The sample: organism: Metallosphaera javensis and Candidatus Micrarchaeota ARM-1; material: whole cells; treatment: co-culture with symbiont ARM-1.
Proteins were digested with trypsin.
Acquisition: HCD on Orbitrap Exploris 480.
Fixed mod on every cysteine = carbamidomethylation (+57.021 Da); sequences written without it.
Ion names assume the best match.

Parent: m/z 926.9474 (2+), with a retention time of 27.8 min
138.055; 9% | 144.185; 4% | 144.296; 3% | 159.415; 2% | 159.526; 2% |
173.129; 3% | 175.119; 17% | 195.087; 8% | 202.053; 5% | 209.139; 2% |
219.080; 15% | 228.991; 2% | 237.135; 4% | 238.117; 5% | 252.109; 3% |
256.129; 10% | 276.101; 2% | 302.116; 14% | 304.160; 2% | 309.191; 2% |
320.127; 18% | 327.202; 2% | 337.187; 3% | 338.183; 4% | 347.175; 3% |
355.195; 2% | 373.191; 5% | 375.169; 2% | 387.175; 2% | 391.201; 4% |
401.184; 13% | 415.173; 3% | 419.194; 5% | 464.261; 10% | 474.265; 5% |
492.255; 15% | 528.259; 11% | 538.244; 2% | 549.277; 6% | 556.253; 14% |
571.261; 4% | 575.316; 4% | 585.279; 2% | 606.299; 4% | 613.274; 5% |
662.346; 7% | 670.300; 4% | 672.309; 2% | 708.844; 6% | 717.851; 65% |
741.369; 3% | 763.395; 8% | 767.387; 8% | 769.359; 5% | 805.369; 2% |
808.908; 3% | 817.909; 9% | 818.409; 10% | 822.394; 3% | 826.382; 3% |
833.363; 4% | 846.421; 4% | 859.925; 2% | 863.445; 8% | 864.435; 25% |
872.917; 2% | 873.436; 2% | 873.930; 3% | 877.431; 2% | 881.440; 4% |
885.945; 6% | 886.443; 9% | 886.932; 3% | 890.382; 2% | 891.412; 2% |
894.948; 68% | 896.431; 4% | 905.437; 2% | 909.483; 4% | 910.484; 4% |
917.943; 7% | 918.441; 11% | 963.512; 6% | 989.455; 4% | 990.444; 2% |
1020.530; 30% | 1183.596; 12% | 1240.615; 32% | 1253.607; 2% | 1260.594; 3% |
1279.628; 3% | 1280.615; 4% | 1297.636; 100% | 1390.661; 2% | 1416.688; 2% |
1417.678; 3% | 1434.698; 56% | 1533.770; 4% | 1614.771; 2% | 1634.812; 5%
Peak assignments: y1+ +R at 175.119, y2+ +E at 304.160, y4+ +GL at 474.265, y5+ +T at 575.316, y6+ +S at 662.346, y7+ +T at 763.395, y8+ +T at 864.435, y9+ +V at 963.512, y10+ +G at 1020.530, y11+ +Y at 1183.596, y12+ +G at 1240.615, y13+ +G at 1297.636, y14+ +H at 1434.698, y14++ at 717.851, y15+ +V at 1533.770, y15++ at 767.387, y16+ +T at 1634.812, y16++ at 817.909, b2+ +AM(+15.99) at 219.080, b3+ +T at 320.127, b4+ +V at 419.194, b5+ +H at 556.253, b6+ +G at 613.274, b7+ +G at 670.300, b8+ +Y at 833.363, b9+ +G at 890.382, b10+ +V at 989.455, y8-H2O+ at 846.421, y13-H2O+ at 1279.628, y13-NH3+ at 1280.615, y14-H2O+ at 1416.688, y14-NH3+ at 1417.678, y14-H2O++ at 708.844, y16-H2O++ at 808.908, b3-CH4SO+ at 256.129, b3-H2O+ at 302.116, b4-CH4SO+ at 355.195, b4-H2O+ at 401.184, b5-CH4SO+ at 492.255, b5-H2O+ at 538.244, b6-CH4SO+ at 549.277, b7-CH4SO+ at 606.299, b8-CH4SO+ at 769.359, b9-CH4SO+ at 826.382, b17-CH4SO+ at 1614.771, a4+ at 391.201, a5+ at 528.259, a6+ at 585.279, a8+ at 805.369, prec-CH4SO++ at 894.948, prec-H2O++ at 917.943, prec-NH3++ at 918.441, int(HG) at 195.087, int(VH-CO) at 209.139, int(VH) at 237.135, int(HGG) at 252.109, int(TVH) at 338.183, int(HGGY) at 415.173, y16++ isotope at 818.409
Assignment: AM(+15.99)TVHGGYGVTTSTGLER - high
PTMs: oxidation on M2
Molecular formula: C77H125N23O28S
Calculated mass: 1851.8785 Da
Error: +0.9 ppm
Share of listed intensity explained: 83%
Neutral mass: 1851.880 Da
Order taken from the database: A1-M2, G15-L16